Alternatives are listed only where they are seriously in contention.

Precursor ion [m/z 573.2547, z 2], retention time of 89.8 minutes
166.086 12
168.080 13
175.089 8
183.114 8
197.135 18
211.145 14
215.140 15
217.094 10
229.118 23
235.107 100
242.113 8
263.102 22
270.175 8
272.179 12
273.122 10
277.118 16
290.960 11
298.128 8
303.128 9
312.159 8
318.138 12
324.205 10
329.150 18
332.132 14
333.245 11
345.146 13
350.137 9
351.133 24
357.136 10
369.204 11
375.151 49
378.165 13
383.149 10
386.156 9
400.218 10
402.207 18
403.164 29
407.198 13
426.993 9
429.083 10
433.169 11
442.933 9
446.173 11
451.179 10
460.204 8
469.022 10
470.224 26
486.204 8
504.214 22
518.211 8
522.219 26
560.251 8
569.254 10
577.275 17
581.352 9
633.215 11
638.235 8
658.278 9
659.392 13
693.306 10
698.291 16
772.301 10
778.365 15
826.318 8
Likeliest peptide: DFSATDLTEF
Confidence in the match: weak, 55%
Marked peaks: y1 = 166.086, a2 = 235.107, b2 = 263.102, y2-H2O = 277.118, b3 = 350.137, internal SATD = 375.151, y3-H2O = 378.165, b4-H2O = 403.164, b5-H2O = 504.214, b5 = 522.219, y7-H2O = 778.365

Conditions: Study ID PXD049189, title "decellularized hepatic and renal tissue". Sample source (organism): Mus musculus. Proteins were digested with trypsin. Measured on impact II.